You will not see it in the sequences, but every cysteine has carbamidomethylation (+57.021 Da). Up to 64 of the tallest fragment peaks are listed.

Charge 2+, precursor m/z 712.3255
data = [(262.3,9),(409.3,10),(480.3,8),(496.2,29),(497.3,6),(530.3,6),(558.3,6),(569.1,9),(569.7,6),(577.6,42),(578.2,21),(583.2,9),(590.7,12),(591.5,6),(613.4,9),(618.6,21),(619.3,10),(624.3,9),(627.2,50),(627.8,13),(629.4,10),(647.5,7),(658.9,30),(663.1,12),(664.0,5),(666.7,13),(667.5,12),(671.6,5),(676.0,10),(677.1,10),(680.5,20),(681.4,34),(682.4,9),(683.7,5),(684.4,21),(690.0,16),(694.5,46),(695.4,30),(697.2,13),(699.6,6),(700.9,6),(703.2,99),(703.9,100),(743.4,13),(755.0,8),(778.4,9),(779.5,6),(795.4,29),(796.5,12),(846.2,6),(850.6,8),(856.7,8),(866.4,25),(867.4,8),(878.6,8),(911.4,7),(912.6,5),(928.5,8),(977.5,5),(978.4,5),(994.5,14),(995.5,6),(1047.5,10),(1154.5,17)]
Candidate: VAVCQANGQSM[Oxidation]SR
Confidence: 99%
Alternative assignments: none in contention
PTMs: oxidation on M11
Theoretical neutral mass: 1422.6344 Da
Mass error: +1.4 ppm
Cleavages seen: 10 of 12
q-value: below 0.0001
From protein: Uncharacterized protein (A0A8W8KNR0)
Organism: Magallana gigas
Measured neutral mass: 1422.636 Da
Fragment matches:
- y2, 262.3
- y3, 409.3
- y4, 496.2
- y5, 624.3
- y6, 681.4
- y7, 795.4
- y8, 866.4
- y9, 994.5
- y10, 1154.5
- y10++, 577.6
- y11++, 627.2
- b5, 558.3
- b6, 629.4
- b7, 743.4
- b9, 928.5
- y9-NH3, 977.5
- b9-NH3, 911.4
- a5, 530.3
- parent-H2O++, 703.2
- y4 isotope, 497.3
- y6 isotope, 682.4
- y7 isotope, 796.5
- y8 isotope, 867.4
- y9 isotope, 995.5

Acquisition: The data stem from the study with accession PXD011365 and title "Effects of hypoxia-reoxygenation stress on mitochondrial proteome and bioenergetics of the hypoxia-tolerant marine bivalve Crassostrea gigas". The sample material stems from Magallana gigas. Experimental condition: material: gill mitochondria; extract: phosphoprotein-enriched mitochondrial proteins. The proteins underwent trypsin digestion. Fragment tolerance: 0.5 m/z.